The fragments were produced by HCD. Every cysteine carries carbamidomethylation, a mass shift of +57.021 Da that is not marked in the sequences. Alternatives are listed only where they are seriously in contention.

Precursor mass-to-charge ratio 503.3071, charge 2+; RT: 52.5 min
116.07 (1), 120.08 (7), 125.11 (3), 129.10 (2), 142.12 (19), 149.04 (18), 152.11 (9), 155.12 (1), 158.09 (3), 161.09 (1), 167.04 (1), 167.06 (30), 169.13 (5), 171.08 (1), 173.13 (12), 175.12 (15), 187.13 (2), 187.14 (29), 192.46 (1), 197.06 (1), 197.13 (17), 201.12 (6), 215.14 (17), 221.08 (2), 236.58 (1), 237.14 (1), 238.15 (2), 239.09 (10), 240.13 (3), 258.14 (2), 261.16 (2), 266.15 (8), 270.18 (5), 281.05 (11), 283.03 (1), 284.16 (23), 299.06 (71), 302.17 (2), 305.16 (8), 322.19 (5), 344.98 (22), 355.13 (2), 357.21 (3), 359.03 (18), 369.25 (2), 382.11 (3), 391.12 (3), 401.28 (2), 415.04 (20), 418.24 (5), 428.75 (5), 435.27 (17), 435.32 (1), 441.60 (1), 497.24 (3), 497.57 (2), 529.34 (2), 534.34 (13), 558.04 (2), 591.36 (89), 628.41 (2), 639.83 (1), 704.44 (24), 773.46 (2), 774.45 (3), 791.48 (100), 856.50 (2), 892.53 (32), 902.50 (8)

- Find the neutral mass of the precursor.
  1004.600 Da, obtained as 2 × (m/z − 1.00728).

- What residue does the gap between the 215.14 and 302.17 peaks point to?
  It works out to 87.03, which fits serine (S) (residue mass 87.03).

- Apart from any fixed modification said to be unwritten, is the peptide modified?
  No, nothing to report.

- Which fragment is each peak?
  - 175.12: y1
- 322.19: y2
- 435.27: y3
- 534.34: y4
- 591.36: y5
- 704.44: y6
- 791.48: y7
- 892.53: y8
- 215.14: b2
- 302.17: b3
- 158.09: y1-NH3
- 305.16: y2-NH3
- 418.24: y3-NH3
- 773.46: y7-H2O
- 774.45: y7-NH3
- 197.13: b2-H2O
- 284.16: b3-H2O
- 187.14: a2
- 173.13: int SL-CO
- 201.12: int SL
- 240.13: int SLG-H2O
- 258.14: int SLG
- 261.16: int LF
- 270.18: int LGV
- 357.21: int SLGV
- 120.08: F immonium

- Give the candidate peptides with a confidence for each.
  1) LTSLGVLFR 99%

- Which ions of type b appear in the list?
  b2 and b3.

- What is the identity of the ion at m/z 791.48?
  For m/z 791.48, the assignment is y7: the last 7 residues (SLGVLFR), charge 1+.

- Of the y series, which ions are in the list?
  y1, y2, y3, y4, y5, y6, y7 and y8.